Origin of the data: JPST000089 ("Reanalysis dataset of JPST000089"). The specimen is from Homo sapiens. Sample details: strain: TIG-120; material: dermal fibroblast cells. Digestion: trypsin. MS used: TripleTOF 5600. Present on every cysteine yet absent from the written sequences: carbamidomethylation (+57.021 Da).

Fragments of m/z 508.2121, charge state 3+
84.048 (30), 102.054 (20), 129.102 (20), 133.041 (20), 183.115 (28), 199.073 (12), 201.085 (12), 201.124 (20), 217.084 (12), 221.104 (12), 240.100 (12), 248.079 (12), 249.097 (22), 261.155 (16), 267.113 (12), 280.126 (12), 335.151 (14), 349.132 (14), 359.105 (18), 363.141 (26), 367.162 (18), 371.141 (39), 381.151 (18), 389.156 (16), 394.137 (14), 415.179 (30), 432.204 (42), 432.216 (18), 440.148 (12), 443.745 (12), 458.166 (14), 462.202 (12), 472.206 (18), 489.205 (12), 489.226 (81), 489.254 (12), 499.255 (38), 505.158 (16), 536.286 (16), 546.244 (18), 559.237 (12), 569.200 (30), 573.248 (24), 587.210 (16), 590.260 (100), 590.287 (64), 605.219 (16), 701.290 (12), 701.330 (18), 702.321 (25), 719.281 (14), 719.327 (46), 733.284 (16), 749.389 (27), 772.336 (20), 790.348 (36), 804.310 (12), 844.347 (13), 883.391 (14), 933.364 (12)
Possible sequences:
#1 EVCSEQAETGPCR: 99%
Monoisotopic mass: 1521.6188 Da
Precursor error: -2.8 ppm
Explained intensity: 48%
Cleavages seen: 8 of 12
Protein's organism: Homo sapiens
Observed mass: 1521.614 Da
Peaks accounted for: 590.260 -> y5, 489.226 -> y4, 719.327 -> y6, 432.204 -> y3, 371.141 -> b3-H2O, 790.348 -> y7, 415.179 -> y3-NH3, 573.248 -> y5-NH3, 102.054 -> a1, 201.124 -> a2, 772.336 -> y7-H2O, 472.206 -> y4-NH3, 733.284 -> b6, 389.156 -> b3, 587.210 -> b5-H2O, 605.219 -> b5, 335.151 -> y2, 458.166 -> b4-H2O, 933.364 -> b8, 701.290 -> y6-H2O, 199.073 -> int(SE-H2O), 217.084 -> int(SE), 559.237 -> y10-NH3++, 804.310 -> b7